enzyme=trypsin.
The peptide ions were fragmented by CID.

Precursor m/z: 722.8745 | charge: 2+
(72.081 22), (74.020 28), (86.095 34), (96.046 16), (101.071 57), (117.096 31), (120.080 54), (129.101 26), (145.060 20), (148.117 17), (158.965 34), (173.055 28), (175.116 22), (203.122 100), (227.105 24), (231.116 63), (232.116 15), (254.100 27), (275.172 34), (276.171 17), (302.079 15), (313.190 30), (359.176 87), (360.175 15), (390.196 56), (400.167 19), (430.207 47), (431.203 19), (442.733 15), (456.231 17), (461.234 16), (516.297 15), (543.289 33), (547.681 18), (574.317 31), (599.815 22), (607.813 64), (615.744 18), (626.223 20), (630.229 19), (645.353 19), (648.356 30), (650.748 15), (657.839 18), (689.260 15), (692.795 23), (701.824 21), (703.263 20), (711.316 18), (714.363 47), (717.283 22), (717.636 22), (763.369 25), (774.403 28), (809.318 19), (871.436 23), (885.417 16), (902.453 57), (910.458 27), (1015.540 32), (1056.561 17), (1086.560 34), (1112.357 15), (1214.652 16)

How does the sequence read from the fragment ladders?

Taking the precursor at m/z 722.8745 with its charge of 2+, we get a neutral mass of 1443.734 Da.

y ions, from the C-terminus, starting at water plus a proton (19.018):
y2 275.172: +256.154 = a mass that would fit K + Q
y3 390.196: +115.024 = D
y4 461.234: +71.038 = A
y5 574.317: +113.083 = L/I
y6 645.353: +71.036 = A
y7 774.403: +129.050 = E
y8 902.453: +128.050 = Q
y9 1015.540: +113.087 = L/I
y10 1086.560: +71.020 = A
Whole peptide (MH+) minus the last y ion: 358.18 = unidentified residues

In the b series, reading runs from the N-terminus and begins at a proton (1.007):
b2 231.116: +230.109 = a mass that would fit E + T, or M + V
b3 359.176: +128.060 = Q
b4 430.207: +71.031 = A
b5 543.289: +113.082 = L/I
b? 871.436: +328.147 = unidentified residues

So far the sequence reads [gap 230.109]QALQEALAD[gap 256.154], with masses in place of the unread parts. Read L as L or I.

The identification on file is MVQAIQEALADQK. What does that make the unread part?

Gap 230.109 -> MV (230.109)
Gap 256.154 -> QK (256.154)
Total: 1443.739 Da calculated, 1443.734 Da from the precursor.

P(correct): 0.99
What each peak is:
275.172 y2
390.196 y3
461.234 y4
574.317 y5
645.353 y6
774.403 y7
902.453 y8
1015.540 y9
1086.560 y10
1214.652 y11
607.813 y11++
231.116 b2
359.176 b3
430.207 b4
543.289 b5
871.436 b8
129.101 y1-H2O
885.417 y8-NH3
442.733 y8-H2O++
648.356 y12-H2O++
203.122 a2
714.363 parent-NH3++
72.081 imm. V
86.095 imm. L/I
101.071 imm. Q